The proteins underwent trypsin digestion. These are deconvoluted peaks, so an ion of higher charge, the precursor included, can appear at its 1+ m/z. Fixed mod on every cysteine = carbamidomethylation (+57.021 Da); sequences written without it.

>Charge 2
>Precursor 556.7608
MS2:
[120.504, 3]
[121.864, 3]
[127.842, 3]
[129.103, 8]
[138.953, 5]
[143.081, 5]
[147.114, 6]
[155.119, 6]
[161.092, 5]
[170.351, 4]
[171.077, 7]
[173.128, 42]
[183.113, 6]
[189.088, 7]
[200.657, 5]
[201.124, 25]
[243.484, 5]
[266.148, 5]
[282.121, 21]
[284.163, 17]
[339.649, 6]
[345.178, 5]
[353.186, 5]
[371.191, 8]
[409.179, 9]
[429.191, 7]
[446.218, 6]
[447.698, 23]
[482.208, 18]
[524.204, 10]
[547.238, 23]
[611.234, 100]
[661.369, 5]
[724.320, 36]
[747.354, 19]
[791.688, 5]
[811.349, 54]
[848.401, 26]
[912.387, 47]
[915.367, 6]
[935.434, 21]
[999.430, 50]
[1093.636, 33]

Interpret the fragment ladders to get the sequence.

The precursor at m/z 556.7608 with charge 2+ has a neutral mass of 1111.507 Da.

With water plus a proton (19.018) as the starting point, the y ladder from the C-terminus reads:
y1 147.114: +128.096 = K
y3 409.179: +262.065 = perhaps D + M(+15.99), or M + M (order unknown)
y4 524.204: +115.025 = D
y5 611.234: +87.030 = S
y6 724.320: +113.086 = L/I
y7 811.349: +87.029 = S
y8 912.387: +101.038 = T
y9 999.430: +87.043 = S
Remaining mass between the last y ion and MH+: 113.08 = L/I

The steps fix LSTSLSD[262.065 Da]K, where a mass stands for residues that they leave open. I and L are not distinguished.

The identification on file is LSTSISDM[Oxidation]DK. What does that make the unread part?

Gap 262.065 -> M[Oxidation]D (262.062)
Total: 1111.507 Da calculated, 1111.507 Da from the precursor.

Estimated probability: 99%
What each peak is:
611.234,y5
811.349,y7
999.430,y9
912.387,y8
173.128,a2
724.320,y6
848.401,y8-CH4SO
201.124,b2
547.238,y5-CH4SO
447.698,y8-H2O++
935.434,y9-CH4SO
747.354,y7-CH4SO
284.163,b3-H2O
524.204,y4
409.179,y3
129.103,y1-H2O
371.191,b4-H2O
171.077,ST-H2O internal
189.088,ST internal
183.113,b2-H2O
147.114,y1
161.092,ST-CO internal
345.178,y3-CH4SO